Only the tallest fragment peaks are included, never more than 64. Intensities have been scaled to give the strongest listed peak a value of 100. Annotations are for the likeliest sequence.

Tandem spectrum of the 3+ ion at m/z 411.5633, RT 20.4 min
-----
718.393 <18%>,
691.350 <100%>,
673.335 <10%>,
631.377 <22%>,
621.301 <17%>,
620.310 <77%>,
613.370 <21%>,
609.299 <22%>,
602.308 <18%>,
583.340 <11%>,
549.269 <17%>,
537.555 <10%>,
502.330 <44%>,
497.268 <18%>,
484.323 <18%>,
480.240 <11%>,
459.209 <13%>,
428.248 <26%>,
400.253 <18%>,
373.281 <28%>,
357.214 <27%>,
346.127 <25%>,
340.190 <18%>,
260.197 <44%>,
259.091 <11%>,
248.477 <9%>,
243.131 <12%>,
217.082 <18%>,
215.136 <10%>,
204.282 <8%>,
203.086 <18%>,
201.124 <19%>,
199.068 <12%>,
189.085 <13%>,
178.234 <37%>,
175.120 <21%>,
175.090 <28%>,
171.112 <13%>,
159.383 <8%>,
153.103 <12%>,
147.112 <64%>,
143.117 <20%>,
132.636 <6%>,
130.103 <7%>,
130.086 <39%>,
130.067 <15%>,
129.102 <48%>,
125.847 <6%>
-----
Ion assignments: 129.102 = y1-18, 130.086 = y1-17, 147.112 = y1, 260.197 = y2, 340.190 = b3-17, 346.127 = internal SEE, 357.214 = b3, 373.281 = y3, 400.253 = a4, 428.248 = b4, 459.209 = internal SEEL, 497.268 = b5-18, 502.330 = y4, 602.308 = b6, 631.377 = y5, 718.393 = y6
Ranking: {"KLDASSEELLK": 0.99}
Modified residues: none
Monoisotopic mass: 1231.6660 Da
Precursor mass error: +1.7 ppm
Explained intensity: 43%
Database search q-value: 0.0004
Protein: ATP synthase subunit alpha, chloroplastic (atpA, M9PQN6)
Position in protein: 481-491
Neutral mass: 1231.668 Da
Order not fixed by the main ion series: K1-D3

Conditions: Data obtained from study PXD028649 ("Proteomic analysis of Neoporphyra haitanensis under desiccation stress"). Origin (species): Pyropia haitanensis. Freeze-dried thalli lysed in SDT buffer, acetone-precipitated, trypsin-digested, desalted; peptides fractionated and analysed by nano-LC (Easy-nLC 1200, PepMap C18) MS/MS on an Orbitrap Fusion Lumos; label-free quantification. The sample: material: thalli; treatment: desiccation to 5% relative water content. The enzyme used for digestion was trypsin. Note that the data were acquired on Orbitrap Fusion Lumos with HCD fragmentation.